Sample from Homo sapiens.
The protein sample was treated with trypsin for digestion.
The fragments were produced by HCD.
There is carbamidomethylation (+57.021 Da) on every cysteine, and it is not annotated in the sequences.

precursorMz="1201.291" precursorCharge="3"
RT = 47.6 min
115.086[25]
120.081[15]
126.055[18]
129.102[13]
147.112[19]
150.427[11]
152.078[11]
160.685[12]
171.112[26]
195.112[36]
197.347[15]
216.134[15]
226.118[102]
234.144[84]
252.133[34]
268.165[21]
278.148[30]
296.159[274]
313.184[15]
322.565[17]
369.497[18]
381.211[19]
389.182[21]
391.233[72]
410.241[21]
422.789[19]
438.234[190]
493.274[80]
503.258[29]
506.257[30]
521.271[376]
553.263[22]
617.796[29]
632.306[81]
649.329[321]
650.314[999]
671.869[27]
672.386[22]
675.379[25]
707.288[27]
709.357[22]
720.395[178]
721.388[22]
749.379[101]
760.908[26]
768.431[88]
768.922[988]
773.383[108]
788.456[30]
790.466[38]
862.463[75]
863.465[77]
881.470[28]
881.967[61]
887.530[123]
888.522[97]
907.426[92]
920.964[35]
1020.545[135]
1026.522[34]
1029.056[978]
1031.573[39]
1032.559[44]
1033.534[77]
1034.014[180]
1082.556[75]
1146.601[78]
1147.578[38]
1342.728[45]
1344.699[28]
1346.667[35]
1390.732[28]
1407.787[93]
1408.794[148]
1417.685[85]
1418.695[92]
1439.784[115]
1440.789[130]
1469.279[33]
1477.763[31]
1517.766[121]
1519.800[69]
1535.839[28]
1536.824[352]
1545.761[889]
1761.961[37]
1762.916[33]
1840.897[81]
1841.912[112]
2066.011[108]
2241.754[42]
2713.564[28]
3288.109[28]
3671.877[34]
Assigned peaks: {"y1": 147.112, "y2": 234.144, "y3": 381.211, "y4": 438.234, "y5": 553.263, "y6": 650.314, "y7": 749.379, "y8": 862.463, "y10": 1032.559, "y11": 1146.601, "y13": 1342.728, "y13++": 671.869, "y14": 1439.784, "y14++": 720.395, "y15": 1536.824, "y15++": 768.922, "y17": 1761.961, "y17++": 881.470, "y20++": 1029.056, "b2": 171.112, "b9": 907.426, "b14": 1346.667, "b15": 1417.685, "b15++": 709.357, "b16": 1545.761, "b16++": 773.383, "b19": 1840.897, "b19++": 920.964, "b21": 2066.011, "y1-H2O": 129.102, "y2-H2O": 216.134, "y6-H2O": 632.306, "y15-NH3": 1519.800, "y20-NH3++": 1020.545, "a16": 1517.766, "internal-PP": 195.112, "internal-QP": 226.118, "internal-PPT-H2O": 278.148, "internal-PPT": 296.159, "internal-LAQ": 313.184, "internal-PPPV": 391.233, "internal-LAQP": 410.241, "internal-PPTPQ": 521.271, "imm F": 120.081, "y8 13C": 863.465, "b15 13C": 1418.695, "y14 13C": 1440.789, "b19 13C": 1841.912}
Candidate sequences:
1. LGSDFGSSRPAASLAQPPTPQPPPVNGILVPN(deam)GFSK (0.99)
Molecular formula: C162H253N43O50; Taxon: Homo sapiens; Measured neutral mass: 3600.851 Da